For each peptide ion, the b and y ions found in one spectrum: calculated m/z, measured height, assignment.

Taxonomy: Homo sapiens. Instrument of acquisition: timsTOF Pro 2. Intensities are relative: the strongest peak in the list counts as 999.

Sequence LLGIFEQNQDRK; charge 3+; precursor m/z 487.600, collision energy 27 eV
<pre>
- 284.197  289 "b3"
- 303.214  271 "y2"
- 394.704  957 "y6^2"
- 397.281  500 "b4"
- 459.225  650 "y7^2"
- 532.760  608 "y8^2"
- 544.349  217 "b5"
- 546.299  379 "y4"
- 589.302  505 "y9^2"
- 617.812  999 "y10^2"
- 660.342  355 "y5"
- 674.354  608 "y11^2"
- 788.401  656 "y6"
- 917.444  470 "y7"
- 1064.512  144 "y8"
- 1177.596  235 "y9"
</pre>

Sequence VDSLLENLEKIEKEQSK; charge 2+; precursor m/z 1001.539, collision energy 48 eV
<pre>
- 362.203  476 "y3"
- 491.246  476 "y4"
- 657.345  313 "b6"
- 748.384  231 "y6"
- 861.468  394 "y7"
- 989.563  999 "y8"
- 1013.515  476 "b9"
- 1118.605  245 "y9"
- 1231.689  333 "y10"
- 1345.732  211 "y11"
- 1383.737  224 "b12"
</pre>

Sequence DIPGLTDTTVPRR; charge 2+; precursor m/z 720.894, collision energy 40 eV
<pre>
- 383.193  999 "b4"
- 428.273  875 "y3"
- 496.277  955 "b5"
- 628.389  628 "y5"
- 712.351  601 "b7"
- 729.437  690 "y6"
- 844.464  583 "y7"
- 945.511  345 "y8"
- 1058.595  566 "y9"
- 1212.670  336 "y11"
- 1266.669  389 "b12"
</pre>

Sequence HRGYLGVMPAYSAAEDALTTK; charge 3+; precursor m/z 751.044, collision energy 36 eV
<pre>
- 349.208  427 "y3"
- 392.217  782 "b7^2"
- 457.737  379 "b8^2"
- 462.292  463 "y4"
- 506.263  403 "b9^2"
- 533.329  307 "y5"
- 541.782  584 "b10^2"
- 623.313  445 "b11^2"
- 627.336  265 "b5"
- 648.356  325 "y6"
- 666.830  626 "b12^2"
- 669.333  500 "y13^2"
- 684.358  500 "b6"
- 702.348  445 "b13^2"
- 734.853  644 "y14^2"
- 737.867  156 "b14^2"
- 777.399  301 "y7"
- 783.426  343 "b7"
- 848.436  391 "y8"
- 895.420  54 "b17^2"
- 914.466  716 "b8"
- 919.473  999 "y9"
- 951.962  481 "b18^2"
- 1006.505  813 "y10"
- 1082.556  319 "b10"
- 1169.568  259 "y11"
- 1245.620  175 "b11"
- 1337.658  367 "y13"
- 1468.699  193 "y14"
</pre>

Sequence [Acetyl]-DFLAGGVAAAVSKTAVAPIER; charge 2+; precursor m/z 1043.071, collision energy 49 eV
<pre>
- 304.162  843 "y2"
- 514.298  412 "y4"
- 585.336  999 "y5"
- 684.404  889 "y6"
- 755.441  504 "y7"
- 856.489  431 "y8"
- 1229.652  586 "b13"
- 1401.737  211 "b15"
</pre>

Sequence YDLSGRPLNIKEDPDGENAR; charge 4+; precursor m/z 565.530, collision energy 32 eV
<pre>
- 565.304  602 "b10^2"
- 565.757  999 "y10^2"
- 692.336  749 "b6"
- 758.343  661 "y7"
- 873.370  588 "y8"
- 1002.412  779 "y9"
</pre>

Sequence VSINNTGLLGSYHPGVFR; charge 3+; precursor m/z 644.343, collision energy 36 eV
<pre>
- 421.256  583 "y3"
- 478.277  610 "y4"
- 575.330  574 "y5"
- 629.325  472 "b6"
- 651.851  999 "y12^2"
- 702.375  472 "y13^2"
- 712.389  981 "y6"
- 759.397  879 "y14^2"
- 816.418  768 "y15^2"
- 875.452  823 "y7"
- 878.954  83 "b17^2"
- 916.476  629 "y17^2"
- 962.484  185 "y8"
- 1019.506  546 "y9"
- 1132.590  481 "y10"
- 1403.743  250 "y13"
</pre>

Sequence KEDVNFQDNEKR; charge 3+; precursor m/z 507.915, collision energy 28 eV
<pre>
- 525.752  999 "y8^2"
- 546.299  552 "y4"
- 586.283  973 "b5"
- 661.326  683 "y5"
- 936.453  683 "y7"
- 1050.496  250 "y8"
</pre>

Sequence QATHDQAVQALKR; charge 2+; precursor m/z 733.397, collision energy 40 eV
<pre>
- 301.151  606 "b3"
- 303.214  909 "y2"
- 438.210  808 "b4"
- 553.237  483 "b5"
- 615.394  505 "y5"
- 681.295  561 "b6"
- 714.462  460 "y6"
- 752.332  303 "b7"
- 785.499  719 "y7"
- 851.401  584 "b8"
- 913.558  999 "y8"
- 979.459  999 "b9"
- 1028.585  606 "y9"
- 1050.496  517 "b10"
- 1165.644  730 "y10"
- 1266.691  303 "y11"
- 1291.675  528 "b12"
- 1337.728  236 "y12"
</pre>

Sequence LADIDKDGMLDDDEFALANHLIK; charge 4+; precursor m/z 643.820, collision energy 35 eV
<pre>
- 260.197  482 "y2"
- 300.155  287 "b3"
- 348.214  421 "y6^2"
- 373.281  411 "y3"
- 404.756  351 "y7^2"
- 440.274  531 "y8^2"
- 510.340  482 "y4"
- 513.808  379 "y9^2"
- 528.266  326 "b5"
- 536.771  298 "b10^2"
- 578.330  333 "y10^2"
- 594.284  237 "b11^2"
- 624.383  822 "y5"
- 635.843  156 "y11^2"
- 656.361  202 "b6"
- 693.357  358 "y12^2"
- 695.420  999 "y6"
- 709.311  209 "b13^2"
- 750.870  705 "y13^2"
- 771.388  411 "b7"
- 773.833  315 "b14^2"
- 807.412  365 "y14^2"
- 808.504  670 "y7"
- 828.410  273 "b8"
- 847.367  273 "b15^2"
- 872.932  361 "y15^2"
- 879.541  882 "y8"
- 901.443  280 "y16^2"
- 959.450  344 "b9"
- 1023.004  128 "y18^2"
- 1026.609  163 "y9"
- 1072.534  32 "b10"
- 1080.518  216 "y19^2"
- 1100.497  280 "b20^2"
- 1137.060  266 "y20^2"
- 1155.652  89 "y10"
- 1157.039  135 "b21^2"
- 1270.679  177 "y11"
- 1385.706  188 "y12"
- 1417.615  220 "b13"
- 1693.726  71 "b15"
</pre>

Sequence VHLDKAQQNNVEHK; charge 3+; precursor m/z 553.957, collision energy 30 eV
<pre>
- 237.135  393 "b2"
- 350.219  511 "b3"
- 413.214  708 "y3"
- 512.283  480 "y4"
- 534.265  629 "y9^2"
- 593.341  393 "b5"
- 598.313  873 "y10^2"
- 626.326  574 "y5"
- 655.826  661 "y11^2"
- 688.849  260 "b12^2"
- 712.368  999 "y12^2"
- 740.369  755 "y6"
- 780.898  779 "y13^2"
- 792.436  551 "b7"
- 868.427  527 "y7"
- 1067.523  87 "y9"
- 1310.645  228 "y11"
</pre>

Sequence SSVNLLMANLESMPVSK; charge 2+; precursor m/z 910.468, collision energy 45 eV
<pre>
- 388.183  631 "b4"
- 430.266  946 "y4"
- 501.267  692 "b5"
- 561.307  350 "y5"
- 614.351  587 "b6"
- 648.339  535 "y6"
- 745.391  999 "b7"
- 777.381  368 "y7"
- 816.428  552 "b8"
- 890.465  657 "y8"
- 930.471  500 "b9"
- 1004.508  359 "y9"
- 1075.545  482 "y10"
- 1206.586  736 "y11"
- 1319.670  535 "y12"
- 1432.754  254 "y13"
- 1546.797  333 "y14"
</pre>

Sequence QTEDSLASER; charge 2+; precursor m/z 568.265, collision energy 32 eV
<pre>
- 391.194  999 "y3"
- 462.231  682 "y4"
- 561.215  349 "b5"
- 575.315  763 "y5"
- 662.347  512 "y6"
- 777.374  853 "y7"
- 906.416  495 "y8"
- 1007.464  146 "y9"
</pre>